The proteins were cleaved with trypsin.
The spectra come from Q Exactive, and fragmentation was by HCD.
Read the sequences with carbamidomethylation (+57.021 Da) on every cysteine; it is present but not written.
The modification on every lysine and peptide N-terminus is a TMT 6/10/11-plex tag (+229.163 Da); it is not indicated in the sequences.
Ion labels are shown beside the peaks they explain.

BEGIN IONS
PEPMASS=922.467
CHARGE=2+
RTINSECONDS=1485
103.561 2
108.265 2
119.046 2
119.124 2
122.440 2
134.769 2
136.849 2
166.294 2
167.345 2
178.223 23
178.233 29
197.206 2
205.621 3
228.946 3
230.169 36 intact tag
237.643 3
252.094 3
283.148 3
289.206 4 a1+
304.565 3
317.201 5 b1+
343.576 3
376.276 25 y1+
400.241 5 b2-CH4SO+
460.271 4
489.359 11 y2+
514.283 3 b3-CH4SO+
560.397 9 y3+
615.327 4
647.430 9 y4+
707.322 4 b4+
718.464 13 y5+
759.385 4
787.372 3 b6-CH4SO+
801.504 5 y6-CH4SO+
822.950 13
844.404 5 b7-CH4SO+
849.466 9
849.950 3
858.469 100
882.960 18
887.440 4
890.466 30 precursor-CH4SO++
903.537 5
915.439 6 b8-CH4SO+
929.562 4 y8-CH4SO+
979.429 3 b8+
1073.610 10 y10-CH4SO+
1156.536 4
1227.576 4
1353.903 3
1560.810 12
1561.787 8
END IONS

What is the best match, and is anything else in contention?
{"SM[Oxidation]NEGSGAM[Oxidation]ASALK": 0.99}

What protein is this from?
Mannose-6-phosphate isomerase (Mpi, Q68FX1), residues 182 to 195.

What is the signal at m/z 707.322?
What appears at m/z 707.322 is b4+, namely the first 4 residues (SMNE), charge 1+.

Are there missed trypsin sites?
The peptide contains none.

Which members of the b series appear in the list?
b1, b4 and b8.